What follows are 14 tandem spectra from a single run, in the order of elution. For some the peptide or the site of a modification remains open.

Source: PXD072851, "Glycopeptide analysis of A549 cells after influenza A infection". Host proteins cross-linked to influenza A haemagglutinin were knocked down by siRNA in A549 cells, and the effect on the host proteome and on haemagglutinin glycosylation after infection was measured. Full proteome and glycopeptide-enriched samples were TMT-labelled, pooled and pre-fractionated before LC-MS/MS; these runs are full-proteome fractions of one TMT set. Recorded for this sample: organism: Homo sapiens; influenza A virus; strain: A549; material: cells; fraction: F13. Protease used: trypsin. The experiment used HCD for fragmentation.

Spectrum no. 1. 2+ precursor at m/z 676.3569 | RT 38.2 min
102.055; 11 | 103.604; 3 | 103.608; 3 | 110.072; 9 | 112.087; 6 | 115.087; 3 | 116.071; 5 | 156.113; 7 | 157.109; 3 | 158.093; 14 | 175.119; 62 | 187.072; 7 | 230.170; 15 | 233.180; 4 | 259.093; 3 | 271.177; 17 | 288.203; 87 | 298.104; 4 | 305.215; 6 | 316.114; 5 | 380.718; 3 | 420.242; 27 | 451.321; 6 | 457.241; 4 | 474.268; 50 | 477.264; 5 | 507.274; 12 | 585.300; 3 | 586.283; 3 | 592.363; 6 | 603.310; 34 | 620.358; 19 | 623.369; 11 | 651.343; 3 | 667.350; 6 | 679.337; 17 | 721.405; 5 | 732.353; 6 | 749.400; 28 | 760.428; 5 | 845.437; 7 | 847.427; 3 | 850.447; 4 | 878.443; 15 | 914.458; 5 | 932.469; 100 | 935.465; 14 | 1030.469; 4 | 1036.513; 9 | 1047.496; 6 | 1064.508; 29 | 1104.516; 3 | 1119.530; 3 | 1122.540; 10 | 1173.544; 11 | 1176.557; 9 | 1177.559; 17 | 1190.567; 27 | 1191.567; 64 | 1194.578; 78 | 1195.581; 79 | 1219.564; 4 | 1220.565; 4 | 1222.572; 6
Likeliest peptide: [+304.2071]-DSLEEGELR
Confidence in the match: near certain
Intensity explained: 59% | Bonds covered: 8 of 8 | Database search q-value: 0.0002
Interpreted peaks: Imm-E = 102.06; Imm-R-NH3 = 112.09; y1-H2O = 157.11; y1-NH3 = 158.09; y1 = 175.12; int. EG = 187.07; int. EE = 259.09; y2-NH3 = 271.18; y2 = 288.20; int. EEG-H2O = 298.10; intact tag = 305.22; int. EEG = 316.11; b1 = 420.24; y4-NH3 = 457.24; y4 = 474.27; b2 = 507.27; y5-H2O = 585.30; y5-NH3 = 586.28; a3 = 592.36; y5 = 603.31; b3 = 620.36; parent-H2O²⁺ = 667.35; a4 = 721.41; y6 = 732.35; b4 = 749.40; y7 = 845.44; a5 = 850.45; b5 = 878.44; y8-H2O = 914.46; y8 = 932.47; b6 = 935.47; a7 = 1036.51; b7 = 1064.51

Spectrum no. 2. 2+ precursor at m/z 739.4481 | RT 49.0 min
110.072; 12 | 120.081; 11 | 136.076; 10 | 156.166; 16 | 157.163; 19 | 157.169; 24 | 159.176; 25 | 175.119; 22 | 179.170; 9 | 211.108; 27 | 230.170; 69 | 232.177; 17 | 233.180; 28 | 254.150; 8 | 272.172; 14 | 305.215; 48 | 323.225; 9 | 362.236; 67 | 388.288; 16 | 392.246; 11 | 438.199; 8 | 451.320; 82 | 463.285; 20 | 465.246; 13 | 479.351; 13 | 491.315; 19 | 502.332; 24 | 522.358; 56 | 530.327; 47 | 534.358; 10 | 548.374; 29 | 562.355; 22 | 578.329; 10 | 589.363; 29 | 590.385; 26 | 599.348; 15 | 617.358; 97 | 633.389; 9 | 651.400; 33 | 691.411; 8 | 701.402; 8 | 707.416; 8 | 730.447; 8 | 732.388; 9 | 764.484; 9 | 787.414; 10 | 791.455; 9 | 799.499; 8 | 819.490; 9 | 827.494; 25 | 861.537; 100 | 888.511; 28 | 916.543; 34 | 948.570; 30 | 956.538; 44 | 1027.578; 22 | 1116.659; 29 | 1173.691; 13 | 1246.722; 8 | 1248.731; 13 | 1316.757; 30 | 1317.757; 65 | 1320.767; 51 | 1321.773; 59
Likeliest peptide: [+304.2071]-GPASPLEAK[+304.2071]
Confidence in the match: near certain
Intensity explained: 47% | Bonds covered: 7 of 8 | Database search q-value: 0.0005
Interpreted peaks: intact tag = 305.22; b1 = 362.24; y1 = 451.32; a3 = 502.33; y2 = 522.36; b3 = 530.33; a4 = 589.36; b4-H2O = 599.35; b4 = 617.36; y3-H2O = 633.39; y3 = 651.40; parent-H2O²⁺ = 730.45; y4 = 764.48; a6 = 799.50; b6 = 827.49; y5 = 861.54; y6 = 948.57; b7 = 956.54; b8 = 1027.58; y8 = 1116.66

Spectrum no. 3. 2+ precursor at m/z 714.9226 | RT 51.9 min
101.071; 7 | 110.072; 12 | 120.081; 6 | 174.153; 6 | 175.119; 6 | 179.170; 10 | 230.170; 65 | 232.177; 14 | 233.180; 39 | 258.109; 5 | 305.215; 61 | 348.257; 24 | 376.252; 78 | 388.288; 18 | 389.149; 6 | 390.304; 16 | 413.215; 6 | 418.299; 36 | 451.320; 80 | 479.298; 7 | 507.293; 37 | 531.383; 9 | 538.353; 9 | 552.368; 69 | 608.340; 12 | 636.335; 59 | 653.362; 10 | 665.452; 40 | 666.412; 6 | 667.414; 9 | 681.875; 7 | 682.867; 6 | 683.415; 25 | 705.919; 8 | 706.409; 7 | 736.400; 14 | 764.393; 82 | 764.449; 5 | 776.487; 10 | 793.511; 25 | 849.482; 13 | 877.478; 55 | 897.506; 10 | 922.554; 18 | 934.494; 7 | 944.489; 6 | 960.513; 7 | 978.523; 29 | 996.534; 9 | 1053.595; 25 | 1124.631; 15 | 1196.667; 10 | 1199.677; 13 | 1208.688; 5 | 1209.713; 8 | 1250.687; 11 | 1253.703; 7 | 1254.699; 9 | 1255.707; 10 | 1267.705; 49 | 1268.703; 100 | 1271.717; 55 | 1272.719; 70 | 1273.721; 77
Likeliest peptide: [+304.2071]-AMEQLTK[+304.2071]
Confidence in the match: near certain
Intensity explained: 50% | Bonds covered: 6 of 6 | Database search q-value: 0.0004
Interpreted peaks: Imm-Q = 101.07; int. EQ = 258.11; intact tag = 305.22; a1 = 348.26; b1 = 376.25; int. MEQ = 389.15; y1 = 451.32; a2 = 479.30; b2 = 507.29; y2 = 552.37; a3 = 608.34; b3 = 636.34; y3 = 665.45; parent-H2O²⁺ = 705.92; parent-NH3²⁺ = 706.41; a4 = 736.40; b4 = 764.39; y4-NH3 = 776.49; y4 = 793.51; a5 = 849.48; b5 = 877.48; y5 = 922.55; b6-H2O = 960.51; b6 = 978.52; y6 = 1053.60

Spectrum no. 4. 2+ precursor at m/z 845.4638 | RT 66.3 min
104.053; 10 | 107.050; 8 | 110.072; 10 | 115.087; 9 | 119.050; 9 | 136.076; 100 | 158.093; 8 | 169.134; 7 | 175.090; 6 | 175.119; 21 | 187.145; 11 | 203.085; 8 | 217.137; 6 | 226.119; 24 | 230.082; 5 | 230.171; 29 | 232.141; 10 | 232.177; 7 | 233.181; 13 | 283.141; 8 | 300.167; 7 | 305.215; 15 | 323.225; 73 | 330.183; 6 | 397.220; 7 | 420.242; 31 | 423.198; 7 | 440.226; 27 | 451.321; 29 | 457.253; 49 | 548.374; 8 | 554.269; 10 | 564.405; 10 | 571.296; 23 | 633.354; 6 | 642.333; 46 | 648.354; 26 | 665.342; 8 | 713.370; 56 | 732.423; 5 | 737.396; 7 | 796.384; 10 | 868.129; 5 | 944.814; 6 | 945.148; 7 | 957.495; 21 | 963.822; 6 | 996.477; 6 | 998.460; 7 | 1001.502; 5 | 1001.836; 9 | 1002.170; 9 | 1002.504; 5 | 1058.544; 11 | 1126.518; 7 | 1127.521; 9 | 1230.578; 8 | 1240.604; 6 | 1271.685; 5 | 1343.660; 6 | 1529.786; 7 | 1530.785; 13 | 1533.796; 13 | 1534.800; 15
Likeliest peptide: [+304.2071]-DSGTM[+15.9949]WQLK[+304.2071]
Confidence in the match: likely
Alternatives: [+304.2071]-DSGTMW[+15.9949]QLK[+304.2071] - long shot
The fragments leave the site open.
Interpreted peaks, assuming the first: Imm-M = 104.05; intact tag = 305.22; b1 = 420.24; y1 = 451.32; y2 = 564.41; b4 = 665.34; b6 = 998.46; b7 = 1126.52; b7 13C = 1127.52

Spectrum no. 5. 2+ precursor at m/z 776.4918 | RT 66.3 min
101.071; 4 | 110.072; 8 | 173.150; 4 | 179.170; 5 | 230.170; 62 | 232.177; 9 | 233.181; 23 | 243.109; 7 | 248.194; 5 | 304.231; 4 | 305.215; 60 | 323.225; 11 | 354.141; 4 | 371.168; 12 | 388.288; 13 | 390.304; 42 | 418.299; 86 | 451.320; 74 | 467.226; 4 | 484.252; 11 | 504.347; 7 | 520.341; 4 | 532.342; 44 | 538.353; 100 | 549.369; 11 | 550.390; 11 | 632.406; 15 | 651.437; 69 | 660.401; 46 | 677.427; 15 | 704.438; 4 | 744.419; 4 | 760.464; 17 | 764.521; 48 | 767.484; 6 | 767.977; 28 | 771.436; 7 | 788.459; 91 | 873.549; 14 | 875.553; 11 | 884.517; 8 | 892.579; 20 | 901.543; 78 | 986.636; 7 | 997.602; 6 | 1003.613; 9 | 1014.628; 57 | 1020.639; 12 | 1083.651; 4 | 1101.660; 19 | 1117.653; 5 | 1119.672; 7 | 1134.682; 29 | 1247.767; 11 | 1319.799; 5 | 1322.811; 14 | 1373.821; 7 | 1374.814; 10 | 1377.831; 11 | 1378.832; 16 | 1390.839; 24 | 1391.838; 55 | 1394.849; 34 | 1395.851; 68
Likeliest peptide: [+304.2071]-LNQQLLSK[+304.2071]
Confidence in the match: near certain
Intensity explained: 70% | Bonds covered: 7 of 7 | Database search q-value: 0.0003
Interpreted peaks: Imm-Q = 101.07; int. NQ = 243.11; intact tag = 305.22; int. NQQ = 371.17; a1 = 390.30; b1 = 418.30; y1 = 451.32; int. NQQL = 484.25; a2 = 504.35; y2-H2O = 520.34; b2 = 532.34; y2 = 538.35; a3 = 632.41; y3 = 651.44; b3 = 660.40; a4 = 760.46; y4 = 764.52; parent-H2O²⁺ = 767.48; parent-NH3²⁺ = 767.98; b4-NH3 = 771.44; b4 = 788.46; a5 = 873.55; y5-NH3 = 875.55; b5-NH3 = 884.52; y5 = 892.58; b5 = 901.54; a6 = 986.64; b6-NH3 = 997.60; y6-NH3 = 1003.61; b6 = 1014.63; y6 = 1020.64; b7-H2O = 1083.65; b7 = 1101.66; y7-NH3 = 1117.65; y7 = 1134.68

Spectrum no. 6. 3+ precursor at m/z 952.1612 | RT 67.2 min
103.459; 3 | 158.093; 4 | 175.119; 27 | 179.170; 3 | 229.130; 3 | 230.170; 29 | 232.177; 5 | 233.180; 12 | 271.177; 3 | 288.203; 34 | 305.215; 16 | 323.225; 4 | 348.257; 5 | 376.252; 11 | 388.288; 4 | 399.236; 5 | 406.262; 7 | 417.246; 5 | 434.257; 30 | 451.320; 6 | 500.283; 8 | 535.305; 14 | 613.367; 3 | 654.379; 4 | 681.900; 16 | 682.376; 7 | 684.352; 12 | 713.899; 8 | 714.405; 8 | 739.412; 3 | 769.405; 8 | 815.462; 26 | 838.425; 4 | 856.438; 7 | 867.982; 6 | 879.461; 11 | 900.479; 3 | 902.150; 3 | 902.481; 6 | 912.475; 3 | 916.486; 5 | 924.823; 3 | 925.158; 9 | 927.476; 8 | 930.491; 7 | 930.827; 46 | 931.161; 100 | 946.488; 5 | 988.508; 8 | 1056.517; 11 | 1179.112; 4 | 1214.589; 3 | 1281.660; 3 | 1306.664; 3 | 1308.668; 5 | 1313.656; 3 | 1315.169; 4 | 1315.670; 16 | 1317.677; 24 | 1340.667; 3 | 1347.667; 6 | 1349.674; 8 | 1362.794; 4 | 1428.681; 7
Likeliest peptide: [+304.2071]-ETFSSAEGTVDK[+304.2071]DTTIM[+15.9949]ELR
Confidence in the match: near certain
Intensity explained: 68% | Bonds covered: 14 of 19 | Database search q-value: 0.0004
Interpreted peaks: y1-NH3 = 158.09; y1 = 175.12; y2-NH3 = 271.18; y2 = 288.20; intact tag = 305.22; y3-H2O = 399.24; a1 = 406.26; y3 = 417.25; b1 = 434.26; y4-CH4SO = 500.28; b2 = 535.31; y5-CH4SO = 613.37; a3 = 654.38; y9-CH4SO²⁺ = 681.90; b3 = 682.38; y9²⁺ = 713.90; y9²⁺ 13C = 714.41; b4 = 769.41; y7-CH4SO = 815.46; b5-H2O = 838.43; b5 = 856.44; y7 = 879.46; b6 = 927.48; y8-CH4SO = 930.49; parent-CH4SO³⁺ = 930.83; parent-CH4SO³⁺ 13C = 931.16; parent-NH3³⁺ = 946.49; b13²⁺ = 988.51; b7 = 1056.52; b9 = 1214.59; b10 = 1313.66; y9-CH4SO = 1362.79; b11 = 1428.68

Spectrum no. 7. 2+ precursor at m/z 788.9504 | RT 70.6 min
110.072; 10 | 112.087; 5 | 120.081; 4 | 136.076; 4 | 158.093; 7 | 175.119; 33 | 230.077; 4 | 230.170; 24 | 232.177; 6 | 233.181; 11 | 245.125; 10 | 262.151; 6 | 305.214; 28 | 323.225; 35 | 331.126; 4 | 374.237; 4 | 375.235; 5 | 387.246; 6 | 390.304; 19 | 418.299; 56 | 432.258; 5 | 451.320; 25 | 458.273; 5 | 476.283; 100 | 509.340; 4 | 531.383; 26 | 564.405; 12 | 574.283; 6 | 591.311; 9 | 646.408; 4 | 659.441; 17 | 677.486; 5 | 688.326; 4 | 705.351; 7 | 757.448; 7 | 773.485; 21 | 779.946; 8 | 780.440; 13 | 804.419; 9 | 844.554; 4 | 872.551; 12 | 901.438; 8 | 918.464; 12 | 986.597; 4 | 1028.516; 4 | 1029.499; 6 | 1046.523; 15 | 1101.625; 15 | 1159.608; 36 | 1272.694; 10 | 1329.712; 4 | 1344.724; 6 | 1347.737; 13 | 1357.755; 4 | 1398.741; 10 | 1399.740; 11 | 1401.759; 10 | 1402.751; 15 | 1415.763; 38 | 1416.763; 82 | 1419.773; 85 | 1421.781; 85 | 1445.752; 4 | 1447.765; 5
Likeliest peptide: [+304.2071]-LLQNVNDTLSR
Confidence in the match: near certain
Intensity explained: 49% | Bonds covered: 10 of 10 | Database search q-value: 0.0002
Interpreted peaks: Imm-R-NH3 = 112.09; y1-NH3 = 158.09; y1 = 175.12; int. ND = 230.08; y2-NH3 = 245.13; y2 = 262.15; intact tag = 305.21; int. NDT = 331.13; y3 = 375.24; a1 = 390.30; b1 = 418.30; y4-H2O = 458.27; y4 = 476.28; b2 = 531.38; y5-NH3 = 574.28; y5 = 591.31; b3 = 659.44; y6-NH3 = 688.33; y6 = 705.35; b4 = 773.49; parent-H2O²⁺ = 779.95; parent-NH3²⁺ = 780.44; y7 = 804.42; a5 = 844.55; b5 = 872.55; y8-NH3 = 901.44; y8 = 918.46; b6 = 986.60; y9-H2O = 1028.52; y9-NH3 = 1029.50; y9 = 1046.52; b7 = 1101.63; y10 = 1159.61

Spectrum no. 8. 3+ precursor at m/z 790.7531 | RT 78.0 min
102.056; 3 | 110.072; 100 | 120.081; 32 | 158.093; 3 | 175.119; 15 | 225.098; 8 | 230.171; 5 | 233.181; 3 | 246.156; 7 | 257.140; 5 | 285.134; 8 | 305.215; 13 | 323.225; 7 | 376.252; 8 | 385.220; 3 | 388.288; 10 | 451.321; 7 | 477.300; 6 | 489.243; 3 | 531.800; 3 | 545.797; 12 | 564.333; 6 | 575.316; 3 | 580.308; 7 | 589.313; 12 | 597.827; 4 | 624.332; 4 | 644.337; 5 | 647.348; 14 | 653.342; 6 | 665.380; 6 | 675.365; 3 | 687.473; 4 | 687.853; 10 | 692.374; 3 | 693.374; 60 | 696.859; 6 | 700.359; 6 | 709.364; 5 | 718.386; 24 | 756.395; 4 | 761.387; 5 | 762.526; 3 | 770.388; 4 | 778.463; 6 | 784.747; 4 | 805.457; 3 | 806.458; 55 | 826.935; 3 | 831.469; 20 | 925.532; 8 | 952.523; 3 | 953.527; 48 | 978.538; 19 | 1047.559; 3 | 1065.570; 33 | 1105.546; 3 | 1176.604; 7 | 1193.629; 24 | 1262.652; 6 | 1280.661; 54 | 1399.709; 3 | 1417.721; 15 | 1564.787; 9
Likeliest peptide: [+304.2071]-ATSEIFHSQSFLATGSNLR
Confidence in the match: near certain
Intensity explained: 90% | Bonds covered: 14 of 18 | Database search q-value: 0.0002
Interpreted peaks: Imm-E = 102.06; Imm-H = 110.07; Imm-F = 120.08; y1-NH3 = 158.09; y1 = 175.12; int. HS = 225.10; int. FH-CO = 257.14; int. FH = 285.13; intact tag = 305.22; b1 = 376.25; y3-NH3 = 385.22; b2 = 477.30; b7²⁺ = 545.80; b3 = 564.33; b8-H2O²⁺ = 580.31; b8²⁺ = 589.31; b9-H2O²⁺ = 644.34; y6 = 647.35; b9²⁺ = 653.34; a4 = 665.38; b4-H2O = 675.37; b10-H2O²⁺ = 687.85; b4 = 693.37; b10²⁺ = 696.86; y13-H2O²⁺ = 700.36; y13²⁺ = 709.36; y7 = 718.39; b11-H2O²⁺ = 761.39; b11²⁺ = 770.39; a5 = 778.46; parent-H2O³⁺ = 784.75; b5 = 806.46; b12²⁺ = 826.94; y8 = 831.47; a6 = 925.53; b6 = 953.53; y9 = 978.54; y10-H2O = 1047.56; y10 = 1065.57; y11-NH3 = 1176.60; y11 = 1193.63; y12-H2O = 1262.65; y12 = 1280.66; y13-H2O = 1399.71; y13 = 1417.72; y14 = 1564.79

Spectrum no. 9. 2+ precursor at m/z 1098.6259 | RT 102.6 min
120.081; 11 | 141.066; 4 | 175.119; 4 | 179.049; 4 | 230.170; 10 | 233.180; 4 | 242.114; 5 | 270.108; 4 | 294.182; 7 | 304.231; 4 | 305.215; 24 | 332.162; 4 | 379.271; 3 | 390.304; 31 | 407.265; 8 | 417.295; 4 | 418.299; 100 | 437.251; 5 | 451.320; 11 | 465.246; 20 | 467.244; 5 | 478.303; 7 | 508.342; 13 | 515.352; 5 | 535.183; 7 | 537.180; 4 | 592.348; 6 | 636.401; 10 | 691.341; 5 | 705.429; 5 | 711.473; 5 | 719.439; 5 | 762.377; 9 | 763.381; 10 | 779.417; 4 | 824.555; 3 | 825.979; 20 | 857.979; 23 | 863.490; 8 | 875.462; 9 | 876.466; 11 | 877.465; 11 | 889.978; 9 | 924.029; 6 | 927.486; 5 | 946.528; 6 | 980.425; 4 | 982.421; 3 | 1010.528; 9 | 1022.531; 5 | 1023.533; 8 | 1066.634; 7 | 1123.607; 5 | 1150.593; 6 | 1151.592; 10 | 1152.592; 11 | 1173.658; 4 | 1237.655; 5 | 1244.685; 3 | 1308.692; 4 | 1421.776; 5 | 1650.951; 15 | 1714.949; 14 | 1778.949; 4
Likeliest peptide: [+304.2071]-LPPVLANLM[+15.9949]GSM[+15.9949]GAGK[+304.2071]
Confidence in the match: near certain
Intensity explained: 54% | Bonds covered: 8 of 15 | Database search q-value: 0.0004
Interpreted peaks: int. PPV = 294.18; intact tag = 305.22; a1 = 390.30; int. PPVL = 407.27; b1 = 418.30; y1 = 451.32; int. PPVLA = 478.30; y2 = 508.34; b2 = 515.35; int. PPVLAN = 592.35; y4 = 636.40; b4 = 711.47; y5-CH4SO = 719.44; b5 = 824.56; y15-CH4SO²⁺ = 857.98; y7-CH4SO = 863.49; y15²⁺ = 889.98; y7 = 927.49; y8-CH4SO = 1010.53; y9-CH4SO = 1123.61; y10-CH4SO = 1237.66; y11-CH4SO = 1308.69; y12-CH4SO = 1421.78; y15-CH4SO = 1714.95; y15 = 1778.95

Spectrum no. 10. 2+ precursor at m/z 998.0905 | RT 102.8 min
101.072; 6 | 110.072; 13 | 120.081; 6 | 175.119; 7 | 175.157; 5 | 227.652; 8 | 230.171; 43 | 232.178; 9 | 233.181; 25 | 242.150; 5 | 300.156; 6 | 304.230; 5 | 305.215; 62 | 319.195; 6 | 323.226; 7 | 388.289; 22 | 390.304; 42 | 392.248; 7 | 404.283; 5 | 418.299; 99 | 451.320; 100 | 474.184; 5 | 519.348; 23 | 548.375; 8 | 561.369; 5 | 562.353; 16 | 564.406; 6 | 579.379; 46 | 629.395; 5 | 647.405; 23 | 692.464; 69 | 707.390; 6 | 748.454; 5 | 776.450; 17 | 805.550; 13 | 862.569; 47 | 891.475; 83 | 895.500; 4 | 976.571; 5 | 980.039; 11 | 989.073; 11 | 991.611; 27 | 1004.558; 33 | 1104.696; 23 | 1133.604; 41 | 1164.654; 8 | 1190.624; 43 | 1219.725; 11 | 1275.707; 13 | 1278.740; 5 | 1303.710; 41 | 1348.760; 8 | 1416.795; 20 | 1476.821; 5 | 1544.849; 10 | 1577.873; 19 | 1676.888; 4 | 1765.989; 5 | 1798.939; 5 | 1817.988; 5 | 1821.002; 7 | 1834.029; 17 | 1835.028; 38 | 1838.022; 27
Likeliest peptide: [+304.2071]-ITQEDIEGILQK[+304.2071]
Confidence in the match: near certain
Intensity explained: 75% | Bonds covered: 11 of 11 | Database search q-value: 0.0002
Interpreted peaks: Imm-Q = 101.07; int. LQ = 242.15; int. IEG = 300.16; intact tag = 305.22; a1 = 390.30; b1 = 418.30; y1 = 451.32; int. TQED = 474.18; b2 = 519.35; y2-H2O = 561.37; y2-NH3 = 562.35; y2 = 579.38; b3-H2O = 629.40; b3 = 647.41; y3 = 692.46; a4 = 748.45; b4 = 776.45; y4 = 805.55; y5 = 862.57; b5 = 891.48; a6 = 976.57; parent-H2O²⁺ = 989.07; y6 = 991.61; b6 = 1004.56; y7 = 1104.70; b7 = 1133.60; b8 = 1190.62; y8 = 1219.73; a9 = 1275.71; b9 = 1303.71; y9 = 1348.76; b10 = 1416.80; y10 = 1476.82; b11 = 1544.85; y11 = 1577.87

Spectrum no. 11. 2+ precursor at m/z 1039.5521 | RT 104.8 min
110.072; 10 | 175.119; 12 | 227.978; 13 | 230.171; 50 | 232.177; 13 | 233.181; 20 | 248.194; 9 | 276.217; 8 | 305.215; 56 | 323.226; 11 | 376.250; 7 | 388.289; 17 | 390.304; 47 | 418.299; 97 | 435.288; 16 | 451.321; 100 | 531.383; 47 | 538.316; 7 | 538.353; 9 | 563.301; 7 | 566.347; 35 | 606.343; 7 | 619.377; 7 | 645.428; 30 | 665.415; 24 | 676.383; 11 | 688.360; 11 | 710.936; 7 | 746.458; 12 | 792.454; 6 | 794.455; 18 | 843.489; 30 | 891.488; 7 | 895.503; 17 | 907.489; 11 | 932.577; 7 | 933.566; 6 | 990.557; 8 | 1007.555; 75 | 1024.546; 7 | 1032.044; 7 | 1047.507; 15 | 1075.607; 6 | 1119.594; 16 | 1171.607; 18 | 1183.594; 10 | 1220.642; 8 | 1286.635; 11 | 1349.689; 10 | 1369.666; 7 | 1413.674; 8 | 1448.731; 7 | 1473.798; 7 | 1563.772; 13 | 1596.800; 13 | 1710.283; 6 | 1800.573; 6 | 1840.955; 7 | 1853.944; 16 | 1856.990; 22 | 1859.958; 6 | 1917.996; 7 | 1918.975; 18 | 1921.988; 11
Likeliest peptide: [+304.2071]-ILNM[+15.9949]DFETEVDK[+304.2071]
Confidence in the match: near certain
Intensity explained: 61% | Bonds covered: 11 of 11 | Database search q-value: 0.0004
Interpreted peaks: intact tag = 305.22; a1 = 390.30; b1 = 418.30; y1 = 451.32; b2 = 531.38; y2 = 566.35; b3 = 645.43; y3 = 665.42; b4 = 792.45; y4 = 794.46; b5-CH4SO = 843.49; y5 = 895.50; b5 = 907.49; b6-CH4SO = 990.56; parent-CH4SO²⁺ = 1007.56; y6 = 1024.55; b7-CH4SO = 1119.59; y7 = 1171.61; b7 = 1183.59; b8-CH4SO = 1220.64; y8 = 1286.64; b9-CH4SO = 1349.69; b9 = 1413.67; y11-CH4SO = 1596.80

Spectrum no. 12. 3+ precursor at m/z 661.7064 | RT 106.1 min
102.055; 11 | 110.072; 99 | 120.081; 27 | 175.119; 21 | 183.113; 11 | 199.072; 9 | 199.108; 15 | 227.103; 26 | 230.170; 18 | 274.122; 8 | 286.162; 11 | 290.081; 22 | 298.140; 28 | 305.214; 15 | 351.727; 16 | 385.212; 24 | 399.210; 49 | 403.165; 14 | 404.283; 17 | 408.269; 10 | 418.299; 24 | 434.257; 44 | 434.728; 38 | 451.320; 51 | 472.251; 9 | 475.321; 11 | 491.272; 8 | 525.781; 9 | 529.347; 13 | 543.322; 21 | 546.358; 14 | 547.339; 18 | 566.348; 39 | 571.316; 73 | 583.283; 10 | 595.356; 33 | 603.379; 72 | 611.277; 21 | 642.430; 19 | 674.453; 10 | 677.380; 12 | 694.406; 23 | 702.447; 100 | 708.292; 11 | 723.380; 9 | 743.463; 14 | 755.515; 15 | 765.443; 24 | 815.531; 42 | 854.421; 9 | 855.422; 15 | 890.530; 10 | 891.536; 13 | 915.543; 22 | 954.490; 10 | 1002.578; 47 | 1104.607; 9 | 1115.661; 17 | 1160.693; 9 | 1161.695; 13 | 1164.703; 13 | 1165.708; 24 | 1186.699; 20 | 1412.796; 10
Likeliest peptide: [+304.2071]-EHPEALSC[+57.0215]LLLQLR
Confidence in the match: near certain
Intensity explained: 40% | Bonds covered: 10 of 13 | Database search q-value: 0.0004
Interpreted peaks: Imm-E = 102.06; Imm-H = 110.07; y1 = 175.12; b2²⁺ = 286.16; int. PEA = 298.14; intact tag = 305.21; b4²⁺ = 399.21; b1 = 434.26; b5²⁺ = 434.73; b6²⁺ = 491.27; b7-H2O²⁺ = 525.78; y4 = 529.35; a2 = 543.32; b2 = 571.32; y5 = 642.43; y6 = 755.52; y7 = 915.54; y8 = 1002.58; y9 = 1115.66; y10 = 1186.70; y12 = 1412.80

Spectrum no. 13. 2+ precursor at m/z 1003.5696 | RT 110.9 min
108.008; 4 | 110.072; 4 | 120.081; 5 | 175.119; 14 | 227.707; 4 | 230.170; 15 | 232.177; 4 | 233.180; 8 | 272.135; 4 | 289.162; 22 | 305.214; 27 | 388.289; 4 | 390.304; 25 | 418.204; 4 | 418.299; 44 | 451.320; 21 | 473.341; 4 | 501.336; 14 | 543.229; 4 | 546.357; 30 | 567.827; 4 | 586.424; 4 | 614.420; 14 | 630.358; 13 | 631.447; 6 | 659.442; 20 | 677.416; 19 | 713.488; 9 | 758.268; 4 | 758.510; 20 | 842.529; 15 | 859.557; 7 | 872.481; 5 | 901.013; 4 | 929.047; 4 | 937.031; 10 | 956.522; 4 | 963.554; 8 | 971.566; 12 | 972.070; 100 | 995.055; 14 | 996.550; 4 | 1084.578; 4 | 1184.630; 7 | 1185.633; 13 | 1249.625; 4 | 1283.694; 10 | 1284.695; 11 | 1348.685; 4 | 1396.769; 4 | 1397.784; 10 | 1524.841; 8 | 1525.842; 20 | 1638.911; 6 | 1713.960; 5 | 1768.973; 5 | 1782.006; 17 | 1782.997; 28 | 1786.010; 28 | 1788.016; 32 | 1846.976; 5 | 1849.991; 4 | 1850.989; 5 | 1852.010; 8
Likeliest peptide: [+304.2071]-IQIVTQM[+15.9949]LELVENR
Confidence in the match: near certain
Intensity explained: 40% | Bonds covered: 10 of 13 | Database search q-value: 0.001
Interpreted peaks: y1 = 175.12; y2-NH3 = 272.14; y2 = 289.16; intact tag = 305.21; a1 = 390.30; y3 = 418.20; b1 = 418.30; b2 = 546.36; y5 = 630.36; a3 = 631.45; b3 = 659.44; b4 = 758.51; b5-NH3 = 842.53; b5 = 859.56; y7 = 872.48; parent-CH4SO²⁺ = 971.57; parent-NH3²⁺ = 995.06; y10-CH4SO = 1184.63; y11-CH4SO = 1283.69; y11-CH4SO 13C = 1284.70; y13-CH4SO = 1524.84

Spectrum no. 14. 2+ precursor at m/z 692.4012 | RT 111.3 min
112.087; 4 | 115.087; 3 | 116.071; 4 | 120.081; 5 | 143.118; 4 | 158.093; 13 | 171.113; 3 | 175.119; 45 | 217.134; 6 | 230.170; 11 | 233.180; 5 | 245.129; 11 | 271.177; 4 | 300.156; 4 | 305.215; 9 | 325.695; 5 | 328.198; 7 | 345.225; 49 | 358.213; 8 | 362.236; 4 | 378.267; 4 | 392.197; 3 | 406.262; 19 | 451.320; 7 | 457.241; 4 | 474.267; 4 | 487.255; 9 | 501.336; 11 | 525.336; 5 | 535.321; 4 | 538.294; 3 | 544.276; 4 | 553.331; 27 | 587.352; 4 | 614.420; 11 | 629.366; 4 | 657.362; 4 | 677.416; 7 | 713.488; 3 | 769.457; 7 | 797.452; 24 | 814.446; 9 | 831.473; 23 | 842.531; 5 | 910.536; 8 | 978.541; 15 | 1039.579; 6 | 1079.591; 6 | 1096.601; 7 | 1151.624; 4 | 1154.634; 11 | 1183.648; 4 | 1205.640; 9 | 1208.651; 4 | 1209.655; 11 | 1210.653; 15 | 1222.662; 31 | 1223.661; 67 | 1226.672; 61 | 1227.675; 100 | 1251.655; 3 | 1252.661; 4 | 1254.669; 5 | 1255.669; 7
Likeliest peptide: [+304.2071]-TFPFLEGLR
Confidence in the match: near certain
Intensity explained: 43% | Bonds covered: 7 of 8 | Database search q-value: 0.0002
Interpreted peaks: Imm-R-NH3 = 112.09; Imm-F = 120.08; y1-NH3 = 158.09; y1 = 175.12; y2-NH3 = 271.18; int. LEG = 300.16; intact tag = 305.22; y3-NH3 = 328.20; y3 = 345.23; int. PFL = 358.21; a1 = 378.27; int. FPF = 392.20; b1 = 406.26; y4-NH3 = 457.24; y4 = 474.27; int. PFLE = 487.26; a2 = 525.34; b2-H2O = 535.32; int. PFLEG = 544.28; b2 = 553.33; y5 = 587.35; int. PFLEGL = 657.36; a4 = 769.46; b4 = 797.45; y7-NH3 = 814.45; y7 = 831.47; b5 = 910.54; y8 = 978.54; b6 = 1039.58; b7 = 1096.60